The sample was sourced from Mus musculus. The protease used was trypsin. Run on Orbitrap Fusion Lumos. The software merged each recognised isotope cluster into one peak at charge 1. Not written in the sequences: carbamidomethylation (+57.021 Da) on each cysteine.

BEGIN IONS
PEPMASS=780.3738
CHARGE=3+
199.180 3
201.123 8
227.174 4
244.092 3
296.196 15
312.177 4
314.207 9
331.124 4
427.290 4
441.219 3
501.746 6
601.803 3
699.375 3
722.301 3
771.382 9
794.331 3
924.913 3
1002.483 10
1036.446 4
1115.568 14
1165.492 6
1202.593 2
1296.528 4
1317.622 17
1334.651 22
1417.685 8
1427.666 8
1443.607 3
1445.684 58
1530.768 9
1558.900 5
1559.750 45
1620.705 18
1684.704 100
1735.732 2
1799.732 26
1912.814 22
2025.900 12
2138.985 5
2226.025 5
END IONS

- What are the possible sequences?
  ISLLLDPGSFMESDM[Oxidation]FVEHR, 0.99

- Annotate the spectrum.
  199.180 = internal LL-CO; 201.123 = b2; 227.174 = internal LL; 296.196 = b3-H2O; 312.177 = y2; 314.207 = b3; 427.290 = b4; 441.219 = y3; 722.301 = y11++; 794.331 = y13++; 1036.446 = y8; 1165.492 = y9; 1296.528 = y10; 1443.607 = y11; 1620.705 = y14-CH4SO; 1684.704 = y14; 1735.732 = y15-CH4SO; 1799.732 = y15; 1912.814 = y16; 2025.900 = y17; 2138.985 = y18; 2226.025 = y19

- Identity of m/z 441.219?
  The ion at m/z 441.219 is y3, corresponding to the last 3 residues (EHR), charge 1+.

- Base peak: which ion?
  It is y14 at m/z 1684.704: the last 14 residues (PGSFMESDMFVEHR), charge 1+.